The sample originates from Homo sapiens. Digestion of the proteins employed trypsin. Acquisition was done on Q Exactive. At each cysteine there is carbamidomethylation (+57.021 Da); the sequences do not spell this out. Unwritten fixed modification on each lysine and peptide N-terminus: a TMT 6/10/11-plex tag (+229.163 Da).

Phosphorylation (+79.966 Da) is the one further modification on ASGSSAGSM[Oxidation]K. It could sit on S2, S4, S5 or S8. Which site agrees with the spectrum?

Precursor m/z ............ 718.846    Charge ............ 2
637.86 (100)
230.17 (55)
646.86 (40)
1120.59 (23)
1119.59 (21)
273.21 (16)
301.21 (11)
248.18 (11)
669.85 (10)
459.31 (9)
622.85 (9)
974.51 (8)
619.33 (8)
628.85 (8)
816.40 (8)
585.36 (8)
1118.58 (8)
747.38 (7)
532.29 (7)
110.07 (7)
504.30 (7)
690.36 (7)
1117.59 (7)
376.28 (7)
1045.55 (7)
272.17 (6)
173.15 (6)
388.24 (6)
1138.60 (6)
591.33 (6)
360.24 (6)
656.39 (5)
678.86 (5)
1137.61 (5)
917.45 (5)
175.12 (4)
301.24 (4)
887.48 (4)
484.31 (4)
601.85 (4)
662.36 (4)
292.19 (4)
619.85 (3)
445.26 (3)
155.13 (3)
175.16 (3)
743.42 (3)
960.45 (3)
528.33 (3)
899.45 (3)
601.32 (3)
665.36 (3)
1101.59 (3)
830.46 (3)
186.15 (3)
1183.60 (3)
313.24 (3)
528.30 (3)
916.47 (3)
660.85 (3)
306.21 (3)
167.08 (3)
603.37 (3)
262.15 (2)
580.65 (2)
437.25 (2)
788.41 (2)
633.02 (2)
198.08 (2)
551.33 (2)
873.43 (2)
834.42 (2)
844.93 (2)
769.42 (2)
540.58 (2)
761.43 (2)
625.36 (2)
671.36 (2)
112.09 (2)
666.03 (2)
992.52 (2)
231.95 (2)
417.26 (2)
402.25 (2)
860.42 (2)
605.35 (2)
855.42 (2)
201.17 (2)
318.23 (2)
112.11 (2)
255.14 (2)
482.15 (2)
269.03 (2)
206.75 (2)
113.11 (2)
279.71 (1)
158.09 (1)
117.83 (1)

With the modification on S8 there is a fit to b5 at 619.33, b6 at 690.36 and b7 at 747.38; with it on S5 there is not. A modification at S8 accounts for b4 at 532.29, b5 at 619.33 and b7 at 747.38, whereas one at S4 does not. The modification must be on S8, not on S2, to fit b4 at 532.29, b5 at 619.33 and b7 at 747.38. Modified at S8: ASGSSAGS[Phospho]M[Oxidation]K.

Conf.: firm, 99%
Ions assigned:
ion	m/z
cleaved tag	230.17
a1	273.21
b1	301.21
precursor-H3PO4^2+	669.85
y2-CH4SO	459.31
b5	619.33
b8-H3PO4	816.40
b7	747.38
b4	532.29
a4	504.30
b6	690.36
y1	376.28
b2	388.24
a5	591.33
a2	360.24
b3	445.26
b5-H2O	601.32
a3	417.26